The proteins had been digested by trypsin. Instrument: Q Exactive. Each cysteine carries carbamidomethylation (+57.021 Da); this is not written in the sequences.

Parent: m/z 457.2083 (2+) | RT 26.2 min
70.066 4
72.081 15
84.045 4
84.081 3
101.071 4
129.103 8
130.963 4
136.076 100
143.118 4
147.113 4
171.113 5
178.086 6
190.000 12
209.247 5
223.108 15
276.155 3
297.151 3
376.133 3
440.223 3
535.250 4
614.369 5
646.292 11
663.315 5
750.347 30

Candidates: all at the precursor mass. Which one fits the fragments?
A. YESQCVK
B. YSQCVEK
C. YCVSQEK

B fits best. Totals of matched b and y ions: 2 for A, 5 for B and 3 for C.

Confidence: 99%
Assigned peaks: 72.081 -> immonium V, 84.045 -> immonium E-H2O, 84.081 -> immonium K-NH3, 101.071 -> immonium Q, 129.103 -> y1-H2O, 136.076 -> immonium Y, 147.113 -> y1, 223.108 -> a2, 276.155 -> y2, 535.250 -> y4, 646.292 -> y5-NH3, 663.315 -> y5, 750.347 -> y6